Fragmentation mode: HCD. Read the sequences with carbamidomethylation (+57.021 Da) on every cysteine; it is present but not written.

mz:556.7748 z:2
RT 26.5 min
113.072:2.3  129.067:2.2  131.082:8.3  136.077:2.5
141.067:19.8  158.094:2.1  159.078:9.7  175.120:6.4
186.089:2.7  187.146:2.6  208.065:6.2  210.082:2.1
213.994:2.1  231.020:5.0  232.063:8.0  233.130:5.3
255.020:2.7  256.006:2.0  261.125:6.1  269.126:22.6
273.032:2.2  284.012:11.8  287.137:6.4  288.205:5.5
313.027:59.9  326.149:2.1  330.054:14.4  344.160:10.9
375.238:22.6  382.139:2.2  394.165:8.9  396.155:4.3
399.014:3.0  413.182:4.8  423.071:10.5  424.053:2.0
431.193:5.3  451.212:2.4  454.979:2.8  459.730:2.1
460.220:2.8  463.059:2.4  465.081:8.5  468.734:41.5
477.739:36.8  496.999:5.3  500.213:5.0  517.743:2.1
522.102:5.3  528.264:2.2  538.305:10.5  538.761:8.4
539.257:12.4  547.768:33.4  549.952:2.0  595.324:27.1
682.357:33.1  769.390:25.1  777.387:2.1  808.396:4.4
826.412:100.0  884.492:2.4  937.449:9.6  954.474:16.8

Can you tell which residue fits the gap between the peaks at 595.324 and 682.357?
gap=87.033; residue=serine (S); residue mass=87.032

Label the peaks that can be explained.
| m/z | ion |
|---|---|
| 131.082 | a2 |
| 136.077 | imm(Y) |
| 141.067 | b2-18 |
| 158.094 | y1-17 |
| 159.078 | b2 |
| 175.120 | y1 |
| 186.089 | int. QG |
| 269.126 | b3-18 |
| 287.137 | b3 |
| 288.205 | y2 |
| 326.149 | b4-18 |
| 344.160 | b4 |
| 375.238 | y3 |
| 413.182 | b5-18 |
| 431.193 | b5 |
| 468.734 | y9-18^2+ |
| 477.739 | y9^2+ |
| 500.213 | b6-18 |
| 528.264 | y10^2+ |
| 538.305 | y4 |
| 547.768 | p-18^2+ |
| 595.324 | y5 |
| 682.357 | y6 |
| 769.390 | y7 |
| 808.396 | y8-18 |
| 826.412 | y8 |
| 937.449 | y9-17 |
| 954.474 | y9 |

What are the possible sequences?
GTQGSSGYSLR - almost certain, 99%